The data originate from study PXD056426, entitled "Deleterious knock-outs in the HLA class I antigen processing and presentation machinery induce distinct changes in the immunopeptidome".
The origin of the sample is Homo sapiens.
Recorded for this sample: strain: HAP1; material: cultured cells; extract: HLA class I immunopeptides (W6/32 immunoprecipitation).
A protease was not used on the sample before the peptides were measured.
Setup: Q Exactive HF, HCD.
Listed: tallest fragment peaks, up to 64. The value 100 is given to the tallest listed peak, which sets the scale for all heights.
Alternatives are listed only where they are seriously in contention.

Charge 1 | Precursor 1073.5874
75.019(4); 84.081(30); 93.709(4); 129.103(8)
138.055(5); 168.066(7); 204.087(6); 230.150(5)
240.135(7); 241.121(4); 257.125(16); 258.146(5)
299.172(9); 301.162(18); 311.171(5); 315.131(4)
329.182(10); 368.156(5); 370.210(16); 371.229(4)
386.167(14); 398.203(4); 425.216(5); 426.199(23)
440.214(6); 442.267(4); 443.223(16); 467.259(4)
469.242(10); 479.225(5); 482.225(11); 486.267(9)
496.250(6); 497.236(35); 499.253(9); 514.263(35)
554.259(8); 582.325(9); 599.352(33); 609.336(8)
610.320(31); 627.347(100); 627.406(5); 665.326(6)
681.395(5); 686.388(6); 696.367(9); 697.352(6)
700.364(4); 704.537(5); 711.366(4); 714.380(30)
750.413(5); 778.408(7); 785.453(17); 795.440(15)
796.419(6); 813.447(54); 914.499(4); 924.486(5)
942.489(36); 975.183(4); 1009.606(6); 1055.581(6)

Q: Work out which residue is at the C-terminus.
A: The residue is leucine or isoleucine (L/I).

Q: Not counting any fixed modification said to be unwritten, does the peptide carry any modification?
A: The answer is no.

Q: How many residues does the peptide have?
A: Its length is 10 residues.

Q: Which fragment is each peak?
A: {"258.15": "b2 +KE", "329.18": "b3 +A", "443.22": "b4 +N", "514.26": "b5 +A", "627.35": "b6 +I", "714.38": "b7 +S", "813.45": "b8 +V", "942.49": "b9 +E", "496.25": "b5-H2O", "497.24": "b5-NH3", "609.34": "b6-H2O", "610.32": "b6-NH3", "696.37": "b7-H2O", "697.35": "b7-NH3", "795.44": "b8-H2O", "796.42": "b8-NH3", "924.49": "b9-H2O", "230.15": "a2", "486.27": "a5", "599.35": "a6", "686.39": "a7", "785.45": "a8", "914.50": "a9", "1055.58": "precursor-H2O", "257.13": "internal ANA", "299.17": "internal NAI", "315.13": "internal EAN", "370.21": "internal ANAI", "371.23": "internal AISV", "386.17": "internal EANA", "84.08": "immonium K-NH3"}

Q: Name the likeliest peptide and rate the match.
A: KEANAISVEL
Assignment confidence: 99%

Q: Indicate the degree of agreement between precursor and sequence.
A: From the calculated m/z, 1073.5837, an error of +3.4 ppm follows.

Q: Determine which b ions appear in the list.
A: b2, b3, b4, b5, b6, b7, b8 and b9.